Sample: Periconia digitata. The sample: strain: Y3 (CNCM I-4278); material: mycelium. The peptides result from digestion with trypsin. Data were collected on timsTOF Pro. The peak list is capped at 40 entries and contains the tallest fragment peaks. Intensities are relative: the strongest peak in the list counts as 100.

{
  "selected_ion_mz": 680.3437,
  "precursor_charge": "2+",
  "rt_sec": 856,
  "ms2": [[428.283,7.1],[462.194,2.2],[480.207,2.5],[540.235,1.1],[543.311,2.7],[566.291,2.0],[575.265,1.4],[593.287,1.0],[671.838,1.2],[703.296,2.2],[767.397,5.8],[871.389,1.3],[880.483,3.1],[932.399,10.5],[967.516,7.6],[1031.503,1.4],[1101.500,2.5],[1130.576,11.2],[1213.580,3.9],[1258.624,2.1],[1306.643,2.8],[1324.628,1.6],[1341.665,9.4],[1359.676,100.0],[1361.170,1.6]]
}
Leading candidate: TQYSLSHDPALK (confidence 99%)
Modifications: none | Precursor mass error: -7.5 ppm | Bonds covered: 8 of 11 | Species: Periconia digitata | Measured neutral mass: 1358.673 Da
Assigned peaks: [(428.283, "y4"), (462.194, "b4-H2O"), (480.207, "b4"), (543.311, "y5"), (593.287, "b5"), (671.838, "parent-NH3²⁺"), (767.397, "y7"), (880.483, "y8"), (932.399, "b8"), (967.516, "y9"), (1130.576, "y10"), (1213.580, "b11"), (1258.624, "y11"), (1359.676, "parent")]